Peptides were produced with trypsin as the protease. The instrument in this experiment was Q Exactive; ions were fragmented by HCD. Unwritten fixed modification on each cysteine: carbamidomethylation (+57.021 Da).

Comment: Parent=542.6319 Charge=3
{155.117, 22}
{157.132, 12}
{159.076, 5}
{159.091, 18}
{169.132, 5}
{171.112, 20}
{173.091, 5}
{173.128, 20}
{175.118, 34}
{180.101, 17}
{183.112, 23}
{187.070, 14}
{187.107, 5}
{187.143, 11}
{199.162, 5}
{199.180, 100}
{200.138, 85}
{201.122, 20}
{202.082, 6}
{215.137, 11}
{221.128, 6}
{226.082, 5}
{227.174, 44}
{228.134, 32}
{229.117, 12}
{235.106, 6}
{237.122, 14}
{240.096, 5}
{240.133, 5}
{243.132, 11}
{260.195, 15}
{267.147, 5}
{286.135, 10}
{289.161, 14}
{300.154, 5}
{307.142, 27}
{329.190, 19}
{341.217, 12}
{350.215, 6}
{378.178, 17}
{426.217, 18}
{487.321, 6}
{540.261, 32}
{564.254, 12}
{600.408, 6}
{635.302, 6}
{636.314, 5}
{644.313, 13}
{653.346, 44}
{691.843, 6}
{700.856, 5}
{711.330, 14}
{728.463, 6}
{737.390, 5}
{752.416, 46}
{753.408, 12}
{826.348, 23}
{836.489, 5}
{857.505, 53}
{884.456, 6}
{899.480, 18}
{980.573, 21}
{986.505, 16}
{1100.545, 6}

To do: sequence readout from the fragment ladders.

The uncharged mass of the precursor at m/z 542.6319 (3+) is 1624.874 Da.

We read the y series from the C-terminus, starting from water plus a proton (19.018):
y1 175.118: +156.100 = R
y2 289.161: +114.043 = N
y3 426.217: +137.056 = H
y4 540.261: +114.044 = N
y5 653.346: +113.085 = L/I
y6 752.416: +99.070 = V
y7 899.480: +147.064 = F
y8 986.505: +87.025 = S
y9 1100.545: +114.040 = N
Gap between the last y ion and the whole peptide (MH+): 525.34 = a gap (residues unknown)

Result: [525.34]NSFVLNHNR, incomplete where a mass is shown. Mass does not tell L from I, so L stands for either.

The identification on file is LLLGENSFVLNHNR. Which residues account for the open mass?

525.34 = LLLGE (calculated 525.316)
Total: 1624.869 Da calculated, 1624.874 Da from the precursor.

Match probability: 99%
Peak identities:
199.180: a2+
752.416: y6+
227.174: b2+
653.346: y5+
175.118: y1+
540.261: y4+
426.217: y3+
899.480: y7+
986.505: y8+
289.161: y2+
1100.545: y9+
691.843: y12-NH3++
635.302: y11-NH3++
300.154: internal-LGE
636.314: y5-NH3+